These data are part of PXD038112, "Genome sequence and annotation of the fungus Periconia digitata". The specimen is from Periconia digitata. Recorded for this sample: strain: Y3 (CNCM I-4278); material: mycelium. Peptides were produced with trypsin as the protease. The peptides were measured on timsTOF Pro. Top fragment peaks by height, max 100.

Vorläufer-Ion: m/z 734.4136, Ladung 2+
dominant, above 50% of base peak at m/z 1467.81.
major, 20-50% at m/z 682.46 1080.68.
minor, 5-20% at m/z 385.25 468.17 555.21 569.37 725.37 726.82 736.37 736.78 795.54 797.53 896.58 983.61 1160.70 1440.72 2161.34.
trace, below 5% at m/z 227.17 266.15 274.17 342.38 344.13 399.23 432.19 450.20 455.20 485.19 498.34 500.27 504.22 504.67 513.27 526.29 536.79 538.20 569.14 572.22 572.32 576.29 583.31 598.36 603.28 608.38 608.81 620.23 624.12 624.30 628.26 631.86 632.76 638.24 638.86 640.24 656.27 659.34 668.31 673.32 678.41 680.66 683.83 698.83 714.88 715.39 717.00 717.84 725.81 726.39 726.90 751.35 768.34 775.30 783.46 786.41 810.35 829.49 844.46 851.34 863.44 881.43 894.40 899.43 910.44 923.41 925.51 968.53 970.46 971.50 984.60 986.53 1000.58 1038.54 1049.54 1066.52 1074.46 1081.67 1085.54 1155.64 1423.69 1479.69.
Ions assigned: 682.46 y6 | 1080.68 y10 | 569.37 y5 | 385.25 y3 | 896.58 y8 | 983.61 y9 | 795.54 y7 | 468.17 b5-NH3 | 555.21 b6-NH3 | 768.34 b8-H2O | 485.19 b5 | 498.34 y4 | 881.43 b9-H2O | 970.46 b10 | 572.22 b6 | 899.43 b9 | 1066.52 b11-NH3
ID: TGDNPSTILALPLR
ID confidence: very strong, 99%
Mass error: +2.3 ppm; Backbone bonds with an ion: 8 of 13; Source protein: Xylulose kinase (PDIGIT_LOCUS10072, A0A9W4XTF0); Residues: 287-300; Organism: Periconia digitata; Residues the ladder does not order: T1-N4, P12-R14